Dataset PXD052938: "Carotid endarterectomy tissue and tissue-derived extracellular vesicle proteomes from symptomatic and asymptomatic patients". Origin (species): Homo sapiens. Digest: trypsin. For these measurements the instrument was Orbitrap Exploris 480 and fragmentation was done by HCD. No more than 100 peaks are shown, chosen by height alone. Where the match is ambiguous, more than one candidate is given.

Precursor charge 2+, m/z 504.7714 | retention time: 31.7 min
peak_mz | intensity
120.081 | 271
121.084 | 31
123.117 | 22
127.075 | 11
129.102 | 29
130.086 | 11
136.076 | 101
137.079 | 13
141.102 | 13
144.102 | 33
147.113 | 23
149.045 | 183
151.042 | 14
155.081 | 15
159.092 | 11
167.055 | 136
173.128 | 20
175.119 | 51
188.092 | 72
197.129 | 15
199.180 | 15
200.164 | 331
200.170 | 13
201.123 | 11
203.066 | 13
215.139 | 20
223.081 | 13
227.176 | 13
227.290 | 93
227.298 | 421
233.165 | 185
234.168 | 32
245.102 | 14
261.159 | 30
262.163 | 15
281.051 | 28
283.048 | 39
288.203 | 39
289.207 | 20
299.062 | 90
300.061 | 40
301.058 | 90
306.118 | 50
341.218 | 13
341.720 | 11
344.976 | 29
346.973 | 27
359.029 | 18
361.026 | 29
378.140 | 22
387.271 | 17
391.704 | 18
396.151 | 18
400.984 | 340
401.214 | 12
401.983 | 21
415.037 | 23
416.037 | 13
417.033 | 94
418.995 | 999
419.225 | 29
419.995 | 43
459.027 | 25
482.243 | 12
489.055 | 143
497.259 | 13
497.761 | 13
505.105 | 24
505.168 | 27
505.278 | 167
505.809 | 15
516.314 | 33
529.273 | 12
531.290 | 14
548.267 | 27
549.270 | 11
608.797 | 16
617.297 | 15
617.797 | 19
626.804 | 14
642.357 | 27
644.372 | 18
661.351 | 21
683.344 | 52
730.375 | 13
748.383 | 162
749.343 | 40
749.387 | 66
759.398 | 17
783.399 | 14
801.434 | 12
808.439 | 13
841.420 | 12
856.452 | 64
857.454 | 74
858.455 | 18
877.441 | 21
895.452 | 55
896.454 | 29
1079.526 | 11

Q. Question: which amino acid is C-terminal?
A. Lysine, symbol K.

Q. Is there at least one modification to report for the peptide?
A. No reportable modification.

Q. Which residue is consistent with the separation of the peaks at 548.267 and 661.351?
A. The match is leucine or isoleucine (L/I): gap 113.084, residue mass 113.084.

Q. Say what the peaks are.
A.
147.113	y1+
419.225	y4+
548.267	y5+
661.351	y6+
895.452	y8+
261.159	b2+
748.383	b7+
129.102	y1-H2O+
130.086	y1-NH3+
401.214	y4-H2O+
877.441	y8-H2O+
730.375	b7-H2O+
233.165	a2+
120.081	Imm-F
121.084	Imm-F iso1
234.168	a2+ iso1
549.270	y5+ iso1
749.387	b7+ iso1
896.454	y8+ iso1

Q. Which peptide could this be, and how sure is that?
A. IFSLEGTNK [99%]

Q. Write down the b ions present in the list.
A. b2 and b7.

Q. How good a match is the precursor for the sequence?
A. We calculate m/z 504.7717, so the error is -0.5 ppm.

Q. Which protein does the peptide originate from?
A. Integrin alpha-11 (ITGA11, Q9UKX5), residues 349 to 357.

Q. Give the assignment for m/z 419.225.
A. m/z 419.225: y4+, the last 4 residues (GTNK), charge 1+.